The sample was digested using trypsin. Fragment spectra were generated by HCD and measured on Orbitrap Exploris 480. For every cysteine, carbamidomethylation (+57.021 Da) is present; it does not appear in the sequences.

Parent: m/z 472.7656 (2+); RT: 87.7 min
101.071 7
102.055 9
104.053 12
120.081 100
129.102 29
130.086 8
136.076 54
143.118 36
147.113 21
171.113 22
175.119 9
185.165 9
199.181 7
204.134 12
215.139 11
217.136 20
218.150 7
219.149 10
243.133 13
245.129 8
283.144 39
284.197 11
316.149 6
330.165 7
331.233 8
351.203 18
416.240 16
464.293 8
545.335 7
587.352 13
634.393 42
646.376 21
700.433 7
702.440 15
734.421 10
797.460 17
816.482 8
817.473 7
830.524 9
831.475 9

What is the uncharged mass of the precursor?
It is 943.517 Da, since (m/z − 1.00728) × 2 gives that value.

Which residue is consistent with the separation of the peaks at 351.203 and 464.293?
The step is 113.090; leucine or isoleucine (L/I) has residue mass 113.084 and matches it.

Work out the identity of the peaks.
mz,ion
147.11,y1
204.13,y2
351.20,y3
464.29,y4
634.39,y6
797.46,y7
129.10,y1-H2O
130.09,y1-NH3
283.14,a2
120.08,imm(F)
136.08,imm(Y)

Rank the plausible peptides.
FYGLLFGK
Conf.: almost certain
Probable second peptide in the scan: AVLESVGITDVLAK, charge 3, m/z 472.28; its peaks: b2 171.11, y2 218.15, b3 284.20, y3 331.23, y6 646.38, y8 816.48